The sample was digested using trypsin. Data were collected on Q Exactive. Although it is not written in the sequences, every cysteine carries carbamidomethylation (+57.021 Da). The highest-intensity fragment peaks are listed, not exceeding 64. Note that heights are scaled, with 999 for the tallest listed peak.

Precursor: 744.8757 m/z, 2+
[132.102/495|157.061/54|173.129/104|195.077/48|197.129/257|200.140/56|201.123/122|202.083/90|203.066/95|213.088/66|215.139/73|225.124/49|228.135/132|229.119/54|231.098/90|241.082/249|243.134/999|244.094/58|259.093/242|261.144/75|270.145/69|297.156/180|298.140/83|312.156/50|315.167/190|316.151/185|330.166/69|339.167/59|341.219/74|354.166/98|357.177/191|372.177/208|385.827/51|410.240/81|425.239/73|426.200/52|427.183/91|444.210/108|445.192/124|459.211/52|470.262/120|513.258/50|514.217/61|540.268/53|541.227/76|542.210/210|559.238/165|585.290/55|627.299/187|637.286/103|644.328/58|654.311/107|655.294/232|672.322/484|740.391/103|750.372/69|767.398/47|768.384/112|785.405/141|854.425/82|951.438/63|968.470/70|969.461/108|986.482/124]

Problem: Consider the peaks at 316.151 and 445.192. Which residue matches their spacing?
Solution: The difference is 129.041, which corresponds to glutamate (E), residue mass 129.043.

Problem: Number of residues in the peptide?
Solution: 13 residues in total.

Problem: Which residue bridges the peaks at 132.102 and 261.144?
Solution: The gap comes to 129.042. The residue that fits is glutamate (E), residue mass 129.043.

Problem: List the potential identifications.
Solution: SDLENLLNSIEEL 0.99

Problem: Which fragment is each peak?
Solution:
* 132.102 = y1
* 261.144 = y2
* 203.066 = b2
* 316.151 = b3
* 445.192 = b4
* 559.238 = b5
* 672.322 = b6
* 785.405 = b7
* 986.482 = b9
* 243.134 = y2-H2O
* 372.177 = y3-H2O
* 298.140 = b3-H2O
* 427.183 = b4-H2O
* 541.227 = b5-H2O
* 542.210 = b5-NH3
* 654.311 = b6-H2O
* 655.294 = b6-NH3
* 767.398 = b7-H2O
* 768.384 = b7-NH3
* 968.470 = b9-H2O
* 969.461 = b9-NH3
* 644.328 = a6
* 173.129 = int SI-CO
* 200.140 = int NL-CO
* 201.123 = int SI
* 202.083 = int NS
* 228.135 = int NL
* 229.119 = int DL
* 231.098 = int EE-CO
* 241.082 = int EE-H2O
* 244.094 = int EN
* 259.093 = int EE
* 297.156 = int LNS-H2O
* 312.156 = int SIE-H2O
* 315.167 = int LNS
* 330.166 = int SIE
* 339.167 = int LEN-H2O
* 341.219 = int NLL
* 357.177 = int LEN
* 444.210 = int NSIE
* 459.211 = int SIEE
* 470.262 = int LENL

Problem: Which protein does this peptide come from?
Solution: Ascorbate-specific PTS system EIIA component (ulaC, A0A0B7GT00, Treponema phagedenis), residues 140 to 152.

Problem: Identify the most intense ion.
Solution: At m/z 243.134: y2-H2O, corresponding to the last 2 residues (EL), charge 1+ after loss of water.